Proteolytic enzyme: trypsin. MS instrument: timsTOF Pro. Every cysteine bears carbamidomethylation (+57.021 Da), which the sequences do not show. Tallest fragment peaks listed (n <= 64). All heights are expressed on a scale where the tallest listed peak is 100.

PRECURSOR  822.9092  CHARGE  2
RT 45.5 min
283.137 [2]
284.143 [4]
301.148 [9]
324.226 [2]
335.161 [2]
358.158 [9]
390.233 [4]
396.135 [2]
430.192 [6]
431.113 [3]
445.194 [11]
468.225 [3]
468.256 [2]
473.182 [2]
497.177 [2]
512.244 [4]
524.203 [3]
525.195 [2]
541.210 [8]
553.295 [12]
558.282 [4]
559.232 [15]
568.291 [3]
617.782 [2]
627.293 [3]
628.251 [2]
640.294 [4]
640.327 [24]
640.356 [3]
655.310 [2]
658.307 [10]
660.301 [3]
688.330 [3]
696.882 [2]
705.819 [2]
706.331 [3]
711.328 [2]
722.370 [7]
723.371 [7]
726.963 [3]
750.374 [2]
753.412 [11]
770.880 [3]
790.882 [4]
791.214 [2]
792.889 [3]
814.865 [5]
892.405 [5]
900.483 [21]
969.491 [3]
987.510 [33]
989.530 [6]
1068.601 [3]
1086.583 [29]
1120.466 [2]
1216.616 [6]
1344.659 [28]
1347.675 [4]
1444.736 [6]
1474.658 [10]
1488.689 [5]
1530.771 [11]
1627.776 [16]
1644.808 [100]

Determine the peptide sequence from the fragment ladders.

Since the precursor at m/z 822.9092 has charge 2+, its neutral mass is 1643.804 Da.

y series, read from the C-terminus, starting from water plus a proton (19.018):
y ion 390.233: +371.215 = a stretch that the mass alone does not identify
y ion 553.295: +163.062 = Y
y ion 640.327: +87.032 = S
y ion 753.412: +113.085 = L/I
y ion 900.483: +147.071 = F
y ion 987.510: +87.027 = S
y ion 1086.583: +99.073 = V
y ion 1344.659: +258.076 = tentatively E + E
y ion 1530.771: +186.112 = a gap that could be S + V
Delta mass, final y ion to intact peptide (MH+): 114.04 = N

b series, reading in from the N-terminus, initial value a proton (1.007):
b ion 301.148: +300.141 = a gap that could be H + Y, or N + W
b ion 430.192: +129.044 = E
b ion 559.232: +129.040 = E
b ion 658.307: +99.075 = V
b ion 892.405: +234.098 = a gap that could be A + Y, or F + S, or H + P

These singly charged ions give only part of the sequence: N<186.112>EEVSFLSY<371.215>. L is written for L/I.

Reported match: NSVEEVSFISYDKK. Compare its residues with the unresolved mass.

SV accounts for the 186.112 gap (calc. 186.100).
DKK accounts for the 371.215 gap (calc. 371.217).
The whole peptide comes to 1643.804 Da, against 1643.804 measured.

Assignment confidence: firm, 99%
Marked peaks: b3-18 = 283.14 | b3 = 301.15 | internal VEE = 358.16 | y3 = 390.23 | b4 = 430.19 | internal SVEE = 445.19 | y4 = 553.30 | b5 = 559.23 | b6-18 = 640.29 | y5 = 640.33 | b6 = 658.31 | y12(2+) = 722.37 | y6 = 753.41 | b8 = 892.41 | y7 = 900.48 | y8-18 = 969.49 | y8 = 987.51 | y9 = 1086.58 | y11 = 1344.66 | y13 = 1530.77 | prec = 1644.81